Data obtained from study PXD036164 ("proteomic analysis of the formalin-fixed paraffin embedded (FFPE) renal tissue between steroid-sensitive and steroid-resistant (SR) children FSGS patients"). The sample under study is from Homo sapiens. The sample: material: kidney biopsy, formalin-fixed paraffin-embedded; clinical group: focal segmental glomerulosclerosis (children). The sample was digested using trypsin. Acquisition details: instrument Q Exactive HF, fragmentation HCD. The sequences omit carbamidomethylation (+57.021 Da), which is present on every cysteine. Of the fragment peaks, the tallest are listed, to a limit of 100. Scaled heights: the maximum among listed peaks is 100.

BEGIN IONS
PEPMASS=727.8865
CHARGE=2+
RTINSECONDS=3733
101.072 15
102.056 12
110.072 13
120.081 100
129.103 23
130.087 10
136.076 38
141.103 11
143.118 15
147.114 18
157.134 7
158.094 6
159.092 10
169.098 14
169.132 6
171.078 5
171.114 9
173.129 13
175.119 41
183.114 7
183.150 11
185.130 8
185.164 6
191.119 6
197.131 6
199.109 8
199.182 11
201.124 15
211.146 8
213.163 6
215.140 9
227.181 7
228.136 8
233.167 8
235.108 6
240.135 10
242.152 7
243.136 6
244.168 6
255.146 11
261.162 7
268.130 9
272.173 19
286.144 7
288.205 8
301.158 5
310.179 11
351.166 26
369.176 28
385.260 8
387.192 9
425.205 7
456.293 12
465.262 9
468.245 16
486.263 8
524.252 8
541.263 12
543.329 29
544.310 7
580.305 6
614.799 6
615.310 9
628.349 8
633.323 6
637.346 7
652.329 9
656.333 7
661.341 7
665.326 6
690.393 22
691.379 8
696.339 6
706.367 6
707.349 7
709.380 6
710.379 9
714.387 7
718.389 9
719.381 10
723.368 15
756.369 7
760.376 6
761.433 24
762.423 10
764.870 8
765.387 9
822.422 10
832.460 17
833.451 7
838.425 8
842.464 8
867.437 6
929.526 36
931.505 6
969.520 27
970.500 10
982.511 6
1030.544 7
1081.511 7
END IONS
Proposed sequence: (+27.99)-LGSTVFVANLDYK (moderate)
Precursor neutral mass: 1453.758 Da
Fragment ions: 120.08 is imm. F, 129.10 is y(1)-H2O, 130.09 is y(1)-NH3, 136.08 is imm. Y, 147.11 is y(1), 171.11 is a(2), 199.11 is b(2), 268.13 is b(3)-H2O, 286.14 is b(3), 310.18 is y(2), 369.18 is b(4)-H2O, 387.19 is b(4), 425.21 is y(3), 468.25 is b(5)-H2O, 486.26 is b(5), 615.31 is b(6)-H2O, 633.32 is b(6), 652.33 is y(5), 714.39 is b(7)-H2O, 719.38 is prec-NH3^2, 723.37 is y(6), 822.42 is y(7), 969.52 is y(8), 1030.54 is b(10)